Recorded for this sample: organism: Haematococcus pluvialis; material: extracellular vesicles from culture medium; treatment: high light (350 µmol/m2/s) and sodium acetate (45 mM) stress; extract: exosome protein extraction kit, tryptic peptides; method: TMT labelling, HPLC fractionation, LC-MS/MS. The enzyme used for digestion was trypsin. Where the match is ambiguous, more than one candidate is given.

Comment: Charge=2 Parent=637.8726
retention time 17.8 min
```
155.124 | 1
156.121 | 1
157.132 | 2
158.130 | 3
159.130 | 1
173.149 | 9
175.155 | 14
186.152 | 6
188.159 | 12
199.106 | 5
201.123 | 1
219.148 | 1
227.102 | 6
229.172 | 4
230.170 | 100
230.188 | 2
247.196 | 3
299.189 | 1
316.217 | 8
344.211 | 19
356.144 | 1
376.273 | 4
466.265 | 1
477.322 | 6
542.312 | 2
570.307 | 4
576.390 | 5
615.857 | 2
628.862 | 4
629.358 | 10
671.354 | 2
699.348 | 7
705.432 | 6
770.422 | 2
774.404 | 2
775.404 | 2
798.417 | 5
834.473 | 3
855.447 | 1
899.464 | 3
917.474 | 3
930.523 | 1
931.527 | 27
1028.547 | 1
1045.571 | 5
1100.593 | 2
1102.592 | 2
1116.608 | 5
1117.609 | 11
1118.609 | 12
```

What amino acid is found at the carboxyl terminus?
Lysine, i.e. K.

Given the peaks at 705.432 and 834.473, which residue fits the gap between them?
Difference 129.041, in line with glutamate (E) (residue mass 129.043).

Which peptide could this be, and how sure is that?
(tmt)-NPEEVTK(tmt) (confident)

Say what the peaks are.
m/z 376.273: y1
m/z 477.322: y2
m/z 576.390: y3
m/z 705.432: y4
m/z 834.473: y5
m/z 931.527: y6
m/z 466.265: y6^2
m/z 344.211: b1
m/z 570.307: b3
m/z 699.348: b4
m/z 798.417: b5
m/z 899.464: b6
m/z 316.217: a1
m/z 542.312: a3
m/z 671.354: a4
m/z 770.422: a5
m/z 628.862: parent-H2O^2
m/z 629.358: parent-NH3^2
m/z 356.144: internal PEE
m/z 230.170: whole tag

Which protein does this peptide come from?
Heat shock protein 90 (HaLaN_26538, A0A6A0A6F3, Haematococcus lacustris), residues 239 to 245.

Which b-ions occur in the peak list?
b1, b3, b4, b5 and b6.